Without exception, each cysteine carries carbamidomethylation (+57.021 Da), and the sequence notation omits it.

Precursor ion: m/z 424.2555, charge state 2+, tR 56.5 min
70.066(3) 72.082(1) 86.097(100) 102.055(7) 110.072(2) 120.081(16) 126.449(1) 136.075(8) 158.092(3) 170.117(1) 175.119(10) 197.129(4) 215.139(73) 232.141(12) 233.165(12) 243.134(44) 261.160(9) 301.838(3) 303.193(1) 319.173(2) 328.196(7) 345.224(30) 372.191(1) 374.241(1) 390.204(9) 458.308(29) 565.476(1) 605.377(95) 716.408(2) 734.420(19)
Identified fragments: 175.119 y1 | 232.141 y2 | 345.224 y3 | 458.308 y4 | 605.377 y5 | 303.193 y5(2+) | 243.134 b2 | 390.204 b3 | 158.092 y1-NH3 | 328.196 y3-NH3 | 372.191 b3-H2O | 102.055 a1 | 215.139 a2 | 233.165 int. LF-CO | 261.160 int. LF | 374.241 int. LFI | 86.097 imm(L/I) | 120.081 imm(F)
First choice: ELFIIGR
ID confidence: 50%
Alternative assignments: LEIFIGR [15%]; ELIFIGR [10%]
These differ by one swap of neighbours.
Neutral mass: 846.496 Da

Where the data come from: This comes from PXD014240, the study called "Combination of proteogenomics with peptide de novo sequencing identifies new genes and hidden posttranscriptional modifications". The sample comes from Sordaria macrospora. Proteins were digested with trypsin.